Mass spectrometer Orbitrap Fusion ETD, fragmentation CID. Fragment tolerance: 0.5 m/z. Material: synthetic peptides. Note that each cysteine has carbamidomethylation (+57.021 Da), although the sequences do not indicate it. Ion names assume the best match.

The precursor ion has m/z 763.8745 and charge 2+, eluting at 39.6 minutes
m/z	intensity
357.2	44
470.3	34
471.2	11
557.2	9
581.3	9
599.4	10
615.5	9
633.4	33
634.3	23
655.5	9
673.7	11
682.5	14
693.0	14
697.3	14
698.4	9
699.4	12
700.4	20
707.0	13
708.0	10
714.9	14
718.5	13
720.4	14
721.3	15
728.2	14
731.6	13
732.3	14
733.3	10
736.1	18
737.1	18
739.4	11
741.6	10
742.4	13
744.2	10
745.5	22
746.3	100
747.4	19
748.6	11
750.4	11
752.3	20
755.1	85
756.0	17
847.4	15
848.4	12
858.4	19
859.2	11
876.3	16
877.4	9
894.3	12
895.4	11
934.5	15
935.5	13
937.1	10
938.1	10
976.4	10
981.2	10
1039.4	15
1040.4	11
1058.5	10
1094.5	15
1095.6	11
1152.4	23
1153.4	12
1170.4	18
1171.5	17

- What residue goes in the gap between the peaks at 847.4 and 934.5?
  The step is 87.1; serine (S) has residue mass 87.0 and matches it.

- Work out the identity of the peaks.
  357.2: y3; 470.3: y4; 471.2: y4 13C; 633.4: y5; 699.4: y12^2; 746.3: y6; 747.4: y6 13C; 755.1: prec-18^2; 847.4: y7; 876.3: b8-18; 877.4: b8-18 13C; 894.3: b8; 934.5: y8; 1039.4: b9-18; 1040.4: b9-18 13C; 1094.5: y9; 1095.6: y9 13C; 1152.4: b10-18; 1153.4: b10-18 13C; 1170.4: b10; 1171.5: b10 13C

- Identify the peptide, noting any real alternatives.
    EDTSCSTIYLPLK	very high, 99%

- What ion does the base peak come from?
  The ion y6 gives the peak at m/z 746.3; it corresponds to the last 6 residues (IYLPLK), charge 1+.

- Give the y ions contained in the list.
  y3, y4, y5, y6, y7, y8, y9 and y12.

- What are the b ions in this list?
  b8 and b10.